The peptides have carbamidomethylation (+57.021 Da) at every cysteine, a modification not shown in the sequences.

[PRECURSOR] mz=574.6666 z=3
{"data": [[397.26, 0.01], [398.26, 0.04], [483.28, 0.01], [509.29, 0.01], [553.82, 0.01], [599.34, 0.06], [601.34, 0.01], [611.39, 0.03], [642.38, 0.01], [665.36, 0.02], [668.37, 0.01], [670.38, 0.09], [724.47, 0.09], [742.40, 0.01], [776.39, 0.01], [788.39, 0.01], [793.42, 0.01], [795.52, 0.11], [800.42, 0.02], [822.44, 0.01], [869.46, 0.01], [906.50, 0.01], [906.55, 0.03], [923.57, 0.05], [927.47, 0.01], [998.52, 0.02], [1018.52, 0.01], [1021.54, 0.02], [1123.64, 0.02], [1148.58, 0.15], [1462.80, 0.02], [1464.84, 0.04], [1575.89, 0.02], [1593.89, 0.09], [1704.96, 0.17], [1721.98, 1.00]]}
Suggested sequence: KEELVAEQAIK[hydroxyisobutyryl]HLK, probability 85%
Chemical formula: C77H132N20O24 | Precursor mass error: +3.3 ppm | Explained intensity: 77% | Residues whose order the peaks leave open: E3-V5
Annotation: {"397.26": "y3", "398.26": "y6(2+)", "553.82": "y9-17(2+)", "599.34": "b5", "611.39": "y4", "642.38": "a6", "670.38": "b6", "724.47": "y5", "795.52": "y6", "906.55": "y7-17", "923.57": "y7", "927.47": "b8", "998.52": "b9", "1123.64": "y9", "1462.80": "b12", "1464.84": "y12", "1575.89": "b13", "1593.89": "y13", "1721.98": "prec"}

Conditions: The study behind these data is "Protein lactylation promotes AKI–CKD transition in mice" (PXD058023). The sample originates from Mus musculus. Sample conditions: material: kidney. Enzyme used for proteolysis: trypsin. Acquired on timsTOF Pro. Fragment m/z values are singly charged equivalents where a charge could be assigned, and as recorded otherwise.